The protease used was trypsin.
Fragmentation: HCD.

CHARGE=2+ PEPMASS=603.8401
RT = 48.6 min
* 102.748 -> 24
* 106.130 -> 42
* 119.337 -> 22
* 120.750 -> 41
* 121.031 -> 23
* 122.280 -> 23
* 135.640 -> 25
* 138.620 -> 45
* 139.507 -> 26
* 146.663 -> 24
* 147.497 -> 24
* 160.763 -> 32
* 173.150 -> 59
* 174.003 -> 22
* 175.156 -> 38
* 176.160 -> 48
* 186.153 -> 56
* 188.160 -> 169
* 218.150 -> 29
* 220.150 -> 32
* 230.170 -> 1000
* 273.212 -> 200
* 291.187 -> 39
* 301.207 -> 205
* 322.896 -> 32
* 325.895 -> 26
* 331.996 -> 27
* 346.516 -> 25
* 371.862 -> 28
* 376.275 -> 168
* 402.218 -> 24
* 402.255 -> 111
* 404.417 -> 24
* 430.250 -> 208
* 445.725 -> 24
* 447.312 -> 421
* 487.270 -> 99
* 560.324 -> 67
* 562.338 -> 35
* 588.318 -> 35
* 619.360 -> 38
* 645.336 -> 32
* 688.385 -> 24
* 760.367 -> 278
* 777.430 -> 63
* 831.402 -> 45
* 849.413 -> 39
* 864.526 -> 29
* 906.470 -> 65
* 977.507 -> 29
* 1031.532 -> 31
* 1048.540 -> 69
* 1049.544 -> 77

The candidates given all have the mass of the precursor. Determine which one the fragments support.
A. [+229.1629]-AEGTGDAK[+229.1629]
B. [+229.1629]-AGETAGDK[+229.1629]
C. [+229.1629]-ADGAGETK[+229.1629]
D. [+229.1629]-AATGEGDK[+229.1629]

A - [+229.1629]-AEGTGDAK[+229.1629]. b and y ions with a match: 13 for A, 7 for B, 4 for C and 4 for D.

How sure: 99%
Fragment annotation:
* 230.17 = tag ion
* 273.21 = a1+
* 301.21 = b1+
* 376.28 = y1+
* 402.26 = a2+
* 430.25 = b2+
* 447.31 = y2+
* 487.27 = b3+
* 560.32 = a4+
* 562.34 = y3+
* 588.32 = b4+
* 619.36 = y4+
* 645.34 = b5+
* 760.37 = b6+
* 777.43 = y6+
* 831.40 = b7+
* 906.47 = y7+